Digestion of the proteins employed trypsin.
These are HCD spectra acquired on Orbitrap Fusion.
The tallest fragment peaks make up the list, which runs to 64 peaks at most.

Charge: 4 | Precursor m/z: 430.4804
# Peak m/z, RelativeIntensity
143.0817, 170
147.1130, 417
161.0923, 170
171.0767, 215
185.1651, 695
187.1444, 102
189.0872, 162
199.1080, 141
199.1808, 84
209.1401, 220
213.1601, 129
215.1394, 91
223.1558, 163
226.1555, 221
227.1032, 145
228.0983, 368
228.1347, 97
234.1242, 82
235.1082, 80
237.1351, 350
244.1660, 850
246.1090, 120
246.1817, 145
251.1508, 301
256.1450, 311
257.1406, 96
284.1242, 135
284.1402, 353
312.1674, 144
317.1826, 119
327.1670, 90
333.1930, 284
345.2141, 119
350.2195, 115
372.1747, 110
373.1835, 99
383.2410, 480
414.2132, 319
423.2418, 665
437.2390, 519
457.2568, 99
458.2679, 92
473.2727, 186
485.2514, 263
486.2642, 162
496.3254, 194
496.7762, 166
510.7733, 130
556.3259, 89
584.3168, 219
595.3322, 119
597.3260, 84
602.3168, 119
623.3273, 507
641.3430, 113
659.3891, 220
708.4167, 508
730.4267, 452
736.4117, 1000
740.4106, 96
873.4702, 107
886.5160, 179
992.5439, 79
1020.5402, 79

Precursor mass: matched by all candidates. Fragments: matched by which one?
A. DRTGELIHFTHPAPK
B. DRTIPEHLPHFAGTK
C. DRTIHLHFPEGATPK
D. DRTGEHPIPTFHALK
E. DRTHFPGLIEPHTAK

C - DRTIHLHFPEGATPK. Totals of matched b and y ions: 4 for A, 3 for B, 14 for C, 2 for D and 2 for E.

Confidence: near certain
Peak annotations:
b6	736.4117
y2	244.1660
b7(2+)	437.2390
a6	708.4167
b5	623.3273
y1	147.1130
y2-H2O	226.1555
y5	473.2727
b4	486.2642
b5(2+)	312.1674
PEG internal	284.1242
b8(2+)	510.7733
a5	595.3322
y3	345.2141
y6	602.3168
b7	873.4702
b3	373.1835
y5-H2O(2+)	228.1347
GATP internal	327.1670
b8	1020.5402
a8	992.5439